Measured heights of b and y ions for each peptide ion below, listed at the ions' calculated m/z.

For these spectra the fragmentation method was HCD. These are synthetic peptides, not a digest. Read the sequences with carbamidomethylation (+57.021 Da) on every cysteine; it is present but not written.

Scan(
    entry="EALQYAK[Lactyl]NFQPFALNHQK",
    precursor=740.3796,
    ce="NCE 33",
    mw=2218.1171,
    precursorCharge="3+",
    ions=[(147.113, 19.1, "y1"), (201.087, 27.9, "b2"), (275.171, 8.0, "y2"), (314.171, 6.4, "b3"), (412.230, 14.4, "y3"), (442.230, 5.7, "b4"), (477.761, 12.6, "y8 2+"), (526.273, 15.1, "y4"), (569.282, 3.0, "b9 2+"), (639.357, 9.8, "y5"), (676.330, 4.5, "b6"), (710.394, 15.5, "y6"), (772.404, 3.1, "y12 2+"), (857.463, 14.8, "y7"), (889.455, 5.6, "y14 2+"), (954.516, 100.0, "y8"), (990.489, 3.2, "b8"), (1082.574, 6.5, "y9"), (1229.643, 8.1, "y10"), (1343.686, 9.8, "y11")]
)

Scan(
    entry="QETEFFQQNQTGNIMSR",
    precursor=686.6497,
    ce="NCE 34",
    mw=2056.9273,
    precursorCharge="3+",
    ions=[(175.119, 100.0, "y1"), (258.108, 24.0, "b2"), (262.151, 27.0, "y2"), (393.191, 27.4, "y3"), (506.276, 18.6, "y4"), (620.318, 14.4, "y5"), (635.267, 20.2, "b5"), (677.340, 63.3, "y6"), (778.388, 69.6, "y7"), (906.446, 23.1, "y8"), (1020.489, 26.9, "y9"), (1148.548, 18.3, "y10")]
)

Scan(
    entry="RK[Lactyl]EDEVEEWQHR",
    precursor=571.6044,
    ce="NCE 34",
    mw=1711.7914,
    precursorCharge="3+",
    ions=[(156.593, 1.1, "y2 2+"), (175.119, 20.7, "y1"), (243.637, 0.5, "b3 2+"), (301.151, 3.7, "b4 2+"), (312.178, 18.6, "y2"), (313.662, 5.7, "y4 2+"), (357.224, 3.8, "b2"), (365.672, 3.0, "b5 2+"), (378.183, 3.0, "y5 2+"), (415.206, 0.8, "b6 2+"), (440.236, 24.6, "y3"), (442.704, 4.6, "y6 2+"), (479.727, 0.6, "b7 2+"), (486.267, 9.1, "b3"), (492.238, 2.0, "y7 2+"), (601.294, 41.2, "b4"), (614.273, 0.6, "y9 2+"), (626.316, 43.2, "y4"), (637.288, 1.0, "b9 2+"), (701.318, 0.8, "b10 2+"), (730.337, 100.0, "b5"), (755.358, 41.2, "y5"), (778.852, 1.4, "y11 2+"), (829.405, 32.4, "b6"), (884.401, 49.3, "y6"), (958.448, 20.8, "b7"), (983.469, 5.3, "y7"), (1087.490, 18.2, "b8"), (1273.570, 2.5, "b9"), (1401.628, 2.1, "b10")]
)

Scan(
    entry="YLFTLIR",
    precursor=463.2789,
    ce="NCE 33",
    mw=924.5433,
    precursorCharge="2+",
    ions=[(175.119, 14.2, "y1"), (277.155, 9.7, "b2"), (288.203, 3.7, "y2"), (325.205, 0.4, "y5 2+"), (401.287, 9.5, "y3"), (502.335, 28.9, "y4"), (649.403, 100.0, "y5"), (762.487, 20.9, "y6")]
)

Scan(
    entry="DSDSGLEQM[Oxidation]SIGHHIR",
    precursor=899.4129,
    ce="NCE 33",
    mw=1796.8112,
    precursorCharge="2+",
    ions=[(175.119, 56.2, "y1"), (203.066, 17.6, "b2"), (288.203, 38.7, "y2"), (318.093, 7.7, "b3"), (405.125, 10.5, "b4"), (425.262, 66.8, "y3"), (462.147, 24.6, "b5"), (562.321, 38.7, "y4"), (575.231, 19.4, "b6"), (612.301, 16.5, "y10 2+"), (619.342, 100.0, "y5"), (704.273, 11.2, "b7"), (732.426, 29.5, "y6"), (740.870, 20.8, "y13 2+"), (819.458, 63.9, "y7"), (966.494, 19.9, "y8"), (1094.552, 31.6, "y9"), (1223.595, 27.0, "y10")]
)